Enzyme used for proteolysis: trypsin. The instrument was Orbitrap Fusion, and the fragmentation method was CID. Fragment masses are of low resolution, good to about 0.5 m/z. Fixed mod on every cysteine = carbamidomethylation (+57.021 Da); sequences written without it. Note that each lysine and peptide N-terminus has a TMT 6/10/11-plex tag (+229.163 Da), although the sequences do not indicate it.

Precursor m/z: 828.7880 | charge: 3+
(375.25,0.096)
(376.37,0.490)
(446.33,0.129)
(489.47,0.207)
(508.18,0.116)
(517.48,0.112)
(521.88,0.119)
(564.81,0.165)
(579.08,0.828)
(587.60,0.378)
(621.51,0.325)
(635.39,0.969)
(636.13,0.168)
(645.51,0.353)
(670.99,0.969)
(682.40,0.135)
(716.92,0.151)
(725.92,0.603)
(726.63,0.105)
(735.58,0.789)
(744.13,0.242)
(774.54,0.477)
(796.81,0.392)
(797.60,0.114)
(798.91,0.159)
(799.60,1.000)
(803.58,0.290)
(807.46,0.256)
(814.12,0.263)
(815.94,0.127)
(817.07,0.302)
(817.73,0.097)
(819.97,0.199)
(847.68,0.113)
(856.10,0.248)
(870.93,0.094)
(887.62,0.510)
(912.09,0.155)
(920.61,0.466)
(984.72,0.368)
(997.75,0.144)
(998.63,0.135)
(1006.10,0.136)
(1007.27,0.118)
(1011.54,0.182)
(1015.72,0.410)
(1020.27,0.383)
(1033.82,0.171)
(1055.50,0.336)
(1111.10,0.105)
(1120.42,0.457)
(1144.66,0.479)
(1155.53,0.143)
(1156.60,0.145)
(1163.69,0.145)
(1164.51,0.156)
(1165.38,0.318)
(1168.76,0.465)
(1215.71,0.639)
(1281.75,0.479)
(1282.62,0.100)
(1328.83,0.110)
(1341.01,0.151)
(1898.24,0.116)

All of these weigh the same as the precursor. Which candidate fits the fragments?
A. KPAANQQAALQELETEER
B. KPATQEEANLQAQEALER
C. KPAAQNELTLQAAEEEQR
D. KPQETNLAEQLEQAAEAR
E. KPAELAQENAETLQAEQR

Candidate D.

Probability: 0.99
Assigned peaks: 799.60 is b10++ | 635.39 is b7++ | 670.99 is b8++ | 579.08 is b6++ | 735.58 is b9++ | 1215.71 is y11 | 887.62 is y8 | 1144.66 is y10 | 774.54 is y7 | 920.61 is b12++ | 1120.42 is b16++ | 1015.72 is y9 | 1020.27 is b14++ | 587.60 is b1 | 984.72 is b13++ | 645.51 is y6 | 1055.50 is b15++ | 856.10 is b11++ | 1341.01 is b8 | 446.33 is y4 | 521.88 is b5++ | 517.48 is y5 | 1328.83 is y12 | 726.63 is b9-H2O++ | 375.25 is y3